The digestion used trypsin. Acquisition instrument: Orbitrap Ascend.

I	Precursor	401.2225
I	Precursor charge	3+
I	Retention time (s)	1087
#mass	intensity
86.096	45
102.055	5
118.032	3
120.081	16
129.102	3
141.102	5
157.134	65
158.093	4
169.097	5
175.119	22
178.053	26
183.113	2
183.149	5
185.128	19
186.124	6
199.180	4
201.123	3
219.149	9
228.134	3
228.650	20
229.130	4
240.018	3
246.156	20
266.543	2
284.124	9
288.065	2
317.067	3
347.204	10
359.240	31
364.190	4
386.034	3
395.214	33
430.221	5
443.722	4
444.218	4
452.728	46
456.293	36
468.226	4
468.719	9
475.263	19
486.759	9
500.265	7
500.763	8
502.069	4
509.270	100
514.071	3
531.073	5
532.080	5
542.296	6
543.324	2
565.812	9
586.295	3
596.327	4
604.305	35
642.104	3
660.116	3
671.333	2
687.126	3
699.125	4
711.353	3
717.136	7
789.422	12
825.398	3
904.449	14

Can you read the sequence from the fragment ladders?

For precursor m/z 401.2225 and charge 3+: neutral mass 1200.646 Da.

The y series is read from the C-terminus and starts from water plus a proton (19.018):
y1 175.119: +156.101 = R
y2 246.156: +71.037 = A
y3 347.204: +101.048 = T
y4 475.263: +128.059 = Q
y5 604.305: +129.042 = E
y6 789.422: +185.117 = K(+57.02)
y7 904.449: +115.027 = D
From the last y ion to the whole peptide (MH+): 297.20 = residues left unassigned

Together the steps give [gap 297.20]DK[Carbamidomethyl]EQTAR, with each open stretch written as its mass.

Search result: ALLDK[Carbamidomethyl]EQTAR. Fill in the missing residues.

ALL accounts for the 297.20 gap (calc. 297.205).
The whole peptide comes to 1200.646 Da, against 1200.646 measured.

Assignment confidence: 90%
Assignments: Imm-L/I 86.096, Imm-E 102.055, a2+ 157.134, y1-NH3+ 158.093, y1+ 175.119, b2+ 185.128, y2-NH3+ 229.130, y2+ 246.156, y3+ 347.204, y6++ 395.214, y7-H2O++ 443.722, y7-NH3++ 444.218, y7++ 452.728, y4+ 475.263, y8-H2O++ 500.265, y8-H2O++ isotope 500.763, y8++ 509.270, y9++ 565.812, y5-H2O+ 586.295, y5+ 604.305, y6+ 789.422, y7+ 904.449